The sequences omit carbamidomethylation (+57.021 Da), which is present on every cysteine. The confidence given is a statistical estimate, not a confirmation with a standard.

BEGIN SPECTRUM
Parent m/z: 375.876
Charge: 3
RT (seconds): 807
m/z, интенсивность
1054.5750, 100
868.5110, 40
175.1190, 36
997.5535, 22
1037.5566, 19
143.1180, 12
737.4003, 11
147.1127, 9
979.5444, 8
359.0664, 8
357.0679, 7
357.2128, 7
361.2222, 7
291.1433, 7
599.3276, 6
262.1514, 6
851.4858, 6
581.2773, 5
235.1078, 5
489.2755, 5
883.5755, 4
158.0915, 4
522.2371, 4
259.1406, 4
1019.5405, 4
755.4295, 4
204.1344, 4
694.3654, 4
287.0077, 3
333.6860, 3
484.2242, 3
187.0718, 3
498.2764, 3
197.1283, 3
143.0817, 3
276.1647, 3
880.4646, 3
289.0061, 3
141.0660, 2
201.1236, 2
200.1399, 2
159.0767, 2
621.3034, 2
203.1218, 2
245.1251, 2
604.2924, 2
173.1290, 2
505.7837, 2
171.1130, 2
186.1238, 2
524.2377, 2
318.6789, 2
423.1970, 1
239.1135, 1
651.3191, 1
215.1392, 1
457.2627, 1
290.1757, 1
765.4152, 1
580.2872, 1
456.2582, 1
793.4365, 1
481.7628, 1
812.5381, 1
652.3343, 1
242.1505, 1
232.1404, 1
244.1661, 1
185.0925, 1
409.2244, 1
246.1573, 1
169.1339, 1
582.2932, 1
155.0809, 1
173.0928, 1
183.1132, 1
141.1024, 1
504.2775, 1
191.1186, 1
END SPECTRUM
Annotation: 1054.5750 (y9), 868.5110 (y7), 175.1190 (y1), 997.5535 (y8), 1037.5566 (y9-NH3), 979.5444 (y8-H2O), 361.2222 (y3), 599.3276 (y5), 262.1514 (y2), 851.4858 (y7-NH3), 158.0915 (y1-NH3), 755.4295 (y6), 187.0718 (internal-GE), 498.2764 (y4), 159.0767 (internal-GE-CO), 245.1251 (y2-NH3), 239.1135 (internal-TH), 290.1757 (y7+++), 456.2582 (internal-GELR)
Possible peptides: {"AGELRTHVSR": "99%"}
Modifications: none
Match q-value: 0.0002
From protein: Collagen alpha-1(IV) chain (COL4A1, P02462)
Protein positions: 1652-1661
Order taken from the database: none

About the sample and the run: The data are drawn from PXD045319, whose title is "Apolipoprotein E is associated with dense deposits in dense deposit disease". Origin (species): Homo sapiens. Sample details: material: laser-microdissected glomeruli (FFPE kidney biopsy); clinical group: C3 glomerulonephritis. Protease used: trypsin.